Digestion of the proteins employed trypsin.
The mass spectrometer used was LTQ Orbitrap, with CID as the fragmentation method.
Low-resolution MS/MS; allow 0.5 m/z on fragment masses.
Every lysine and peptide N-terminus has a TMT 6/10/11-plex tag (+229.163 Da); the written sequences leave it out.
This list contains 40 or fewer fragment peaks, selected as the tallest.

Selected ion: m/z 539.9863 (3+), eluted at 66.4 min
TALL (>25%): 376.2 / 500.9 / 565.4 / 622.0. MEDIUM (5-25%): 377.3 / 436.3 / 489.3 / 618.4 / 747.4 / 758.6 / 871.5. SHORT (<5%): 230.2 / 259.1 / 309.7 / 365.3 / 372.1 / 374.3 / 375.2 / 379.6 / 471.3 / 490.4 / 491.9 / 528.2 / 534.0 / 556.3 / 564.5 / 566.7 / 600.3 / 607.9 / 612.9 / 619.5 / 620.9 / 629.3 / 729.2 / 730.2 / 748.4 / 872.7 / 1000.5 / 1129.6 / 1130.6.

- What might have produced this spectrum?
  SALQELEELK, probability 99%

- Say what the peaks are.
  376.2 is y1, 377.3 is y1 13C, 379.6 is b5++, 436.3 is b6++, 489.3 is y2, 490.4 is y2 13C, 500.9 is b7++, 565.4 is b8++, 618.4 is y3, 619.5 is y3 13C, 622.0 is b9++, 629.3 is b4, 747.4 is y4, 748.4 is y4 13C, 758.6 is b5, 871.5 is b6, 1000.5 is b7, 1129.6 is b8, 1130.6 is b8 13C

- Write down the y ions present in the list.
  y1, y2, y3 and y4.